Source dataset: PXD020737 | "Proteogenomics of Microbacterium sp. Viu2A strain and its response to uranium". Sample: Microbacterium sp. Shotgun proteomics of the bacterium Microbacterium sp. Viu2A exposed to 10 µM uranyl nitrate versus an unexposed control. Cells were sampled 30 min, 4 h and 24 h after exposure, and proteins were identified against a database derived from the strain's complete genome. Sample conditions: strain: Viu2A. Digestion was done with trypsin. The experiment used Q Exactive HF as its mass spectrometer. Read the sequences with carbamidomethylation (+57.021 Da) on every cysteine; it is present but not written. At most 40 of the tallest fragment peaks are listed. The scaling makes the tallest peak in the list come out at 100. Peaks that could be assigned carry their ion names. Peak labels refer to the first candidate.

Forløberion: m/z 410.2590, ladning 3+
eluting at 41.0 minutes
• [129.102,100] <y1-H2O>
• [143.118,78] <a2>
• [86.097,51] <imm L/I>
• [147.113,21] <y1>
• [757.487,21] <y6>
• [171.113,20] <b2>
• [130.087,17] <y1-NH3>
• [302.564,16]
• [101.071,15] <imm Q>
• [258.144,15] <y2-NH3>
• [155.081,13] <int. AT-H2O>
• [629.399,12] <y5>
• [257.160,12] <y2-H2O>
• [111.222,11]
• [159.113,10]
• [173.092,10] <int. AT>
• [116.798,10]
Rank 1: VATTVKQILQK [very likely]
Modifications: none
Molecular formula: C55H101N15O16
Monoisotopic mass: 1227.7551 Da
Precursor error: +0.1 ppm
Bonds covered: 4 of 10
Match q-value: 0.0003
Protein match: F0F1 ATP synthase subunit beta (atpD, A0ACD4B2A3)
Residues: 376-386
Precursor neutral mass: 1227.755 Da
Order not fixed by the main ion series: V1-A2, T3-V5, Q7-Q10